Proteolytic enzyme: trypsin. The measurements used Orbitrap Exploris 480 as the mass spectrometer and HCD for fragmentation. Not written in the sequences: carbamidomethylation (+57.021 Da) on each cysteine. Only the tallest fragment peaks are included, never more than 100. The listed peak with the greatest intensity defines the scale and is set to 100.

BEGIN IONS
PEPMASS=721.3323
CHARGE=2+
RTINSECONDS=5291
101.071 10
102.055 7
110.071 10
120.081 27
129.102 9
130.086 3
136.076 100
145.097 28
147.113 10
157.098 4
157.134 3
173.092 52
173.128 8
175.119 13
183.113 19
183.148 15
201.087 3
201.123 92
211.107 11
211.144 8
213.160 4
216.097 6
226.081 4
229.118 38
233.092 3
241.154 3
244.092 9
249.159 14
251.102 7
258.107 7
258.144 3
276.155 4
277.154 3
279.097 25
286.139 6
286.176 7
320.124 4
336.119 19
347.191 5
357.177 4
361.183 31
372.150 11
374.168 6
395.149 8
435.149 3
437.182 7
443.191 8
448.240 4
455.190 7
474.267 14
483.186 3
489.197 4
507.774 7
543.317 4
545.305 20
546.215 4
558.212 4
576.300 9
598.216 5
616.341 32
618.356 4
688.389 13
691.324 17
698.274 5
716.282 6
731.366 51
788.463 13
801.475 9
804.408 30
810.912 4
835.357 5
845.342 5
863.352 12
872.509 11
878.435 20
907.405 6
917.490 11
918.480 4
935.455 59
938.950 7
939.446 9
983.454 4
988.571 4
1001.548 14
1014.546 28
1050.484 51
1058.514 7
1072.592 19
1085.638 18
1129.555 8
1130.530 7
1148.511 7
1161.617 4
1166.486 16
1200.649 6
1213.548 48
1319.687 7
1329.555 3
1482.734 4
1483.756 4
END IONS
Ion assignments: 136.076 is Y immonium; 201.123 is a2; 935.455 is y9; 1050.484 is y10; 731.366 is y7; 1213.548 is y11; 229.118 is b2; 616.341 is y6; 361.183 is y3; 120.081 is F immonium; 279.097 is internal YD; 545.305 is y5; 878.435 is y8; 336.119 is internal YDG; 474.267 is y4; 175.119 is y1; 211.107 is b2-H2O; 251.102 is internal YD-CO; 258.107 is internal DAA; 102.055 is a1; 374.168 is b3-H2O; 546.215 is b5-H2O; 489.197 is b4-H2O; 320.124 is internal DGF; 435.149 is internal DGFD; 483.186 is internal YDGF
Peptide call: EVYDGFDAAIGER
Certainty: high
Formula: C63H92N16O23; Error: -1.4 ppm; Share of listed intensity explained: 51%; Bond coverage: 10 of 12; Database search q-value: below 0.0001; Measured neutral mass: 1440.650 Da; Order not shown by the fragments: E1-V2, G11-E12
Another precursor seems to contribute: TAIPCHYGTFPIIDQTAEK, charge 3, m/z 721.36; its peaks: 147.113 is y1; 173.092 is b2; 276.155 is y2; 286.176 is b3; 347.191 is y3; 448.240 is y4; 576.300 is y5; 691.324 is y6; 804.408 is y7; 917.490 is y8; 1014.546 is y9; 1148.511 is b10; 1161.617 is y10; 1319.687 is y12